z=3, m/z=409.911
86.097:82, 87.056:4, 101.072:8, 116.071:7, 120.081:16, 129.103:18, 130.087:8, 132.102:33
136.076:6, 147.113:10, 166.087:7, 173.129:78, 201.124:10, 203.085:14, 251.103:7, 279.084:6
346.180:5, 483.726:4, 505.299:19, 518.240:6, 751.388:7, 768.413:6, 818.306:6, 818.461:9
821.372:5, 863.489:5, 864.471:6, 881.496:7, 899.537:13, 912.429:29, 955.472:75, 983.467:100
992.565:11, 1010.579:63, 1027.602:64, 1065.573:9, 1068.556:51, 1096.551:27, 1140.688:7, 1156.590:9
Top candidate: SLQQVRQQLK
Probability: 0.90
Mods: none
Elemental formula: C52H94N18O16
Monoisotopic mass: 1226.7095 Da
Bonds covered: 4 of 9
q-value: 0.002
Protein: Signal transducer and activator of transcription 1-alpha/beta (STAT1, P42224)
Taxon: Homo sapiens
Observed mass: 1226.711 Da
Residues whose order the peaks leave open: Q4-L9
Ions assigned:
86.097:82 "imm. L/I", 87.056:4 "?", 101.072:8 "imm. Q", 116.071:7 "?", 120.081:16 "?", 129.103:18 "y1-18", 130.087:8 "y1-17", 132.102:33 "?"
136.076:6 "?", 147.113:10 "y1", 166.087:7 "?", 173.129:78 "a2", 201.124:10 "b2", 203.085:14 "?", 251.103:7 "?", 279.084:6 "?"
346.180:5 "?", 483.726:4 "?", 505.299:19 "?", 518.240:6 "?", 751.388:7 "?", 768.413:6 "?", 818.306:6 "?", 818.461:9 "?"
821.372:5 "?", 863.489:5 "?", 864.471:6 "?", 881.496:7 "?", 899.537:13 "y7", 912.429:29 "?", 955.472:75 "?", 983.467:100 "?"
992.565:11 "?", 1010.579:63 "y8-17", 1027.602:64 "y8", 1065.573:9 "?", 1068.556:51 "?", 1096.551:27 "?", 1140.688:7 "y9", 1156.590:9 "?"

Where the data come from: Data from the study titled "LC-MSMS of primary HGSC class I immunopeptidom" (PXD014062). Species sampled: Homo sapiens. Sample conditions: material: ovarian tumor tissue; clinical group: high-grade serous ovarian carcinoma; extract: MHC class I immunoprecipitated peptides (W6/32). The peptides went into the measurement without being digested by a protease. Analysis was carried out on Q Exactive HF.